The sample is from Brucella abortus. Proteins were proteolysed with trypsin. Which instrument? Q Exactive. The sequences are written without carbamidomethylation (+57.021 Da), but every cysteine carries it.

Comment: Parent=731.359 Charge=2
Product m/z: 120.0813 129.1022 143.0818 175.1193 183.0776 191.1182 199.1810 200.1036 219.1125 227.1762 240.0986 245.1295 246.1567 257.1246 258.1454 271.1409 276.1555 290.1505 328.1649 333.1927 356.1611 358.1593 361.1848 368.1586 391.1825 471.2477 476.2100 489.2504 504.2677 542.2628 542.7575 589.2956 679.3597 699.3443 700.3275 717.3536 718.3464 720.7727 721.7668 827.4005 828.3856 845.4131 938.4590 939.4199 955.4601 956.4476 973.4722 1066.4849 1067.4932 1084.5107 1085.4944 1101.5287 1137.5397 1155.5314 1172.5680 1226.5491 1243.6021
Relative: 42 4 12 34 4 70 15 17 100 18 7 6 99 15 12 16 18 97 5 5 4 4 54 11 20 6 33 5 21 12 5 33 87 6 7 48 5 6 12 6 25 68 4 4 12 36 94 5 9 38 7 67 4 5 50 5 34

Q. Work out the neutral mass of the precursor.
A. Neutral mass = 2 × (m/z − 1.00728) = 1460.703 Da.

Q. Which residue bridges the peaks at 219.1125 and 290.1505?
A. The step is 71.0380; alanine (A) has residue mass 71.0371 and matches it.

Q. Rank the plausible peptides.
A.
* AFAAQQQQLDDAR, firm

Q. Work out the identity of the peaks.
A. b(2)+ 219.11; y(2)+ 246.16; b(3)+ 290.15; y(8)+ 973.47; a(2)+ 191.12; y(7)+ 845.41; b(10)+ 1101.53; b(4)+ 361.18; y(10)+ 1172.57; y(6)+ 717.35; imm(F) 120.08; b(10)-NH3+ 1084.51; y(8)-NH3+ 956.45; y(1)+ 175.12; y(11)+ 1243.60; y(5)+ 589.30; y(4)+ 476.21; y(7)-NH3+ 828.39; int. AQ 200.10; int. AAQ 271.14; int. QQ 257.12; y(8)-H2O+ 955.46; int. AA 143.08; y(9)-H2O++ 542.26; y(6)-NH3+ 700.33; y(7)-H2O+ 827.40; y(6)-H2O+ 699.34; int. AQQ 328.16; y(9)-NH3++ 542.76; y(10)-NH3+ 1155.53; a(4)+ 333.19; b(5)+ 489.25